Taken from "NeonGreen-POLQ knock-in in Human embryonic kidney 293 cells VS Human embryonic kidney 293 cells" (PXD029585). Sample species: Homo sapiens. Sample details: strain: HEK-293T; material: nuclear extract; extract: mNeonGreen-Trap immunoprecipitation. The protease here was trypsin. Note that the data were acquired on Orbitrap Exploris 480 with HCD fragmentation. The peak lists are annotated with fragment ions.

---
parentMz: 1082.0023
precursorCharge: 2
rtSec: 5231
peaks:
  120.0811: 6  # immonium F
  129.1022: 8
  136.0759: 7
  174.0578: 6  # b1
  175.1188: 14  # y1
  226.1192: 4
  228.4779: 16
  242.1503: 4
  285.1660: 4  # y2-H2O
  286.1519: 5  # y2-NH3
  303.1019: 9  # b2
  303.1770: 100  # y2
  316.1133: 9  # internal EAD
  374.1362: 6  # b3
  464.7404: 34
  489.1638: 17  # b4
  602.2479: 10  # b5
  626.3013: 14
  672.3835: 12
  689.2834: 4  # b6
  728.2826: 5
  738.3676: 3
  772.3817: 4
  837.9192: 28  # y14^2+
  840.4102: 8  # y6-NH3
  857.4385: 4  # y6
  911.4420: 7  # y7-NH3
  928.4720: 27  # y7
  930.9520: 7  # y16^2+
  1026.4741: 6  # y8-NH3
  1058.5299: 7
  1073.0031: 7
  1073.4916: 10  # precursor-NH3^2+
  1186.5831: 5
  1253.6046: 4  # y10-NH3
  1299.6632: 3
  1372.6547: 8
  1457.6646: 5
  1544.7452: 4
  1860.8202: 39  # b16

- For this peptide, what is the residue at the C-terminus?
  Arginine, R.

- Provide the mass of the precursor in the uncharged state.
  2161.990 Da; that is (m/z − 1.00728) times 2.

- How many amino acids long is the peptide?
  Residues: 18.

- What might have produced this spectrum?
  {"[Acetyl]-MEADLSGFNIDAPRWDQR": 0.99}